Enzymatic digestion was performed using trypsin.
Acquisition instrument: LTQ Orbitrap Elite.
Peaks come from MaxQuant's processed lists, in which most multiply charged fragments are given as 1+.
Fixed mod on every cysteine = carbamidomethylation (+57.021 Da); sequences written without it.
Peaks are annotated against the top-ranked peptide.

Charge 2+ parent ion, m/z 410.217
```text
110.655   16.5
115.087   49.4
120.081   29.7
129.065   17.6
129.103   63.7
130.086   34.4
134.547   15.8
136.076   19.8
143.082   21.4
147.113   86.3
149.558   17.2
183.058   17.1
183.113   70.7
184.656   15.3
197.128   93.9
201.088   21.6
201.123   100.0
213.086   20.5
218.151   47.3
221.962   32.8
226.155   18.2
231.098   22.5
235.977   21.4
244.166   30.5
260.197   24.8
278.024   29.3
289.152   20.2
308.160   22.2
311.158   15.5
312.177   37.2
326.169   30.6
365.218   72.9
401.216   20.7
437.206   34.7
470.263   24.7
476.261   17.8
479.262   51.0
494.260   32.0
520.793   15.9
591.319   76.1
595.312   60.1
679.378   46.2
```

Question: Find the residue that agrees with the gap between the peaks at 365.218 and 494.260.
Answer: Subtraction gives 129.042, which matches the residue mass of glutamate (E) (129.043).

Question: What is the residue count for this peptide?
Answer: The peptide has 7 residues.

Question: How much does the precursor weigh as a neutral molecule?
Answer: First m/z − 1.00728, then × 2: 818.419 Da.

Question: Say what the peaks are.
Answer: 147.113 [y1], 218.151 [y2], 365.218 [y3], 494.260 [y4], 213.086 [b2], 326.169 [b3], 129.103 [y1-H2O], 130.086 [y1-NH3], 201.123 [y2-NH3], 308.160 [b3-H2O], 437.206 [b4-H2O], 401.216 [parent-H2O++], 120.081 [imm F]

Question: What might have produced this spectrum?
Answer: PDIEFAK (prob. 99%)

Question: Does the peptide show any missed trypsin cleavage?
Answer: The peptide contains none.

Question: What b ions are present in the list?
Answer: b2 and b3.

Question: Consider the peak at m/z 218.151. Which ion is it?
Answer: Identity of m/z 218.151: y2 - the last 2 residues (AK), charge 1+.

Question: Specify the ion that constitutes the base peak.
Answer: m/z 201.123 is due to y2-NH3, that is, the last 2 residues (AK), charge 1+ after loss of ammonia.